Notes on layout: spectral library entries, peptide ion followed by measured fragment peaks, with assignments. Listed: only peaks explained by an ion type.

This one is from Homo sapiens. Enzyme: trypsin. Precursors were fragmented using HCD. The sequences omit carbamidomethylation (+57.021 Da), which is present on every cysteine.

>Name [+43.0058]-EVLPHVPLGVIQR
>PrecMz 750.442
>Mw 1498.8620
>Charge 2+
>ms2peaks
1115.669, 80 y10
1018.622, 8 y9
985.534, 6 b9
881.560, 18 y8
782.488, 100 y7
741.925, 12 prec-NH3++
718.391, 26 b6
690.394, 8 a6
619.319, 15 b5
614.884, 9 y11++
558.338, 87 y10++
509.813, 9 y9++
385.207, 11 b3
334.187, 17 internal PHV
272.124, 81 b2
270.181, 6 internal LGV
244.129, 7 a2
235.119, 36 internal PH
175.118, 10 y1
173.055, 20 b1
157.097, 11 internal GV
129.103, 13 internal GV-CO
110.072, 22 imm(H)
//
Match probability: 0.99

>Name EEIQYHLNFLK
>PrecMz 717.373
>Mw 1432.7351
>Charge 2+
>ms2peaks
1174.559, 23 b9
1156.545, 16 b9-H2O
1062.575, 42 y8
1045.543, 28 y8-NH3
934.517, 69 y7
771.452, 56 y6
708.373, 93 prec-H2O++
634.392, 24 y5
588.331, 51 y9++
523.278, 20 y8-NH3++
521.309, 25 y4
372.178, 21 b3
354.167, 10 b3-H2O
260.198, 25 y2
259.092, 100 b2
242.150, 37 internal IQ
241.083, 27 b2-H2O
231.098, 27 a2
147.113, 85 y1
136.076, 48 imm(Y)
130.087, 22 y1-NH3
129.102, 54 y1-H2O
120.081, 73 imm(F)
110.072, 24 imm(H)
102.056, 21 a1
101.072, 19 imm(Q)
//
Match probability: 0.99